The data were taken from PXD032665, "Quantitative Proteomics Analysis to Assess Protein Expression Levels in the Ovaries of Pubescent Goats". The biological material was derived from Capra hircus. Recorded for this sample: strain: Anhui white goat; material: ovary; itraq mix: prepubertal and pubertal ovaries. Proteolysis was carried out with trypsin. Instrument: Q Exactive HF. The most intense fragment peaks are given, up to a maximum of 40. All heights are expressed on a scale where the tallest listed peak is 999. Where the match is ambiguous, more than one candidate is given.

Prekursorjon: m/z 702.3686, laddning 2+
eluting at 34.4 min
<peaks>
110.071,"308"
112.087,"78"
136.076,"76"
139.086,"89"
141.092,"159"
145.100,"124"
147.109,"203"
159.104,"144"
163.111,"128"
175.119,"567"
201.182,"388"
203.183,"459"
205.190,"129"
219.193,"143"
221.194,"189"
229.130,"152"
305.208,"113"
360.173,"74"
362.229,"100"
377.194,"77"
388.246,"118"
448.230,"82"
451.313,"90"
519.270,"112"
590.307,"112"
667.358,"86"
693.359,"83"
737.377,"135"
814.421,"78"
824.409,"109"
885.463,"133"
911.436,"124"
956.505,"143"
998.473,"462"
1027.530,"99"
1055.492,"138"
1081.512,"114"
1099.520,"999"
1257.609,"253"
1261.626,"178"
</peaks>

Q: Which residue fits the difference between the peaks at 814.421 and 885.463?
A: The difference is 71.042, which corresponds to alanine (A), residue mass 71.037.

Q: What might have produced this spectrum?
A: (itraq8)-TSSSFAAAMAR
Est. probability: 0.99
Close rivals: none in contention

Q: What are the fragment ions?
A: 112.087 immonium R-NH3, 175.119 y1, 229.130 y2-NH3, 360.173 y3-NH3, 377.194 y3, 448.230 y4, 519.270 y5, 590.307 y6, 667.358 b4, 693.359 p-H2O++, 737.377 y7, 814.421 b5, 824.409 y8, 885.463 b6, 911.436 y9, 956.505 b7, 998.473 y10, 1027.530 b8